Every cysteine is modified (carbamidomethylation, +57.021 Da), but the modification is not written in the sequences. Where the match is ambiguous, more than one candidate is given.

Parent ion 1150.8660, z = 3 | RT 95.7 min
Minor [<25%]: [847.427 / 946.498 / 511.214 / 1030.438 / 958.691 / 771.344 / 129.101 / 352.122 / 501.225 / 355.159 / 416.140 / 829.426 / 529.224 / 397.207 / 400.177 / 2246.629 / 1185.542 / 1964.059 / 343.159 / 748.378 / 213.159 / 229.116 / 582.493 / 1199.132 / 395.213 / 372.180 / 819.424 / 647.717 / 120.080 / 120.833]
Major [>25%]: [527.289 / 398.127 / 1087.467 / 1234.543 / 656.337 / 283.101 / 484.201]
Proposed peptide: EGNDLIDEMSESGVIDKTALVFGQMDEPPGTR, 0.60; else none of these, 0.40
Observed mass: 3449.576 Da
Annotation:
m/z 527.289: y5
m/z 656.337: y6
m/z 771.344: y7
m/z 1030.438: y9
m/z 1087.467: y10
m/z 1234.543: y11
m/z 416.140: b4
m/z 529.224: b5
m/z 283.101: b3-H2O
m/z 398.127: b4-H2O
m/z 511.214: b5-H2O
m/z 501.225: a5
m/z 213.159: internal-VI
m/z 229.116: internal-DL
m/z 343.159: internal-NDL
m/z 120.080: immonium F

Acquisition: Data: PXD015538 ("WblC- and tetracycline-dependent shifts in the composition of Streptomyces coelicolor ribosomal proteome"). Sample from Streptomyces coelicolor A3(2). Sample conditions: strain: A3(2); material: 70S ribosome fraction; genotype: wild type; treatment: untreated. Protein digestion was performed with trypsin. Acquisition: HCD on Q Exactive.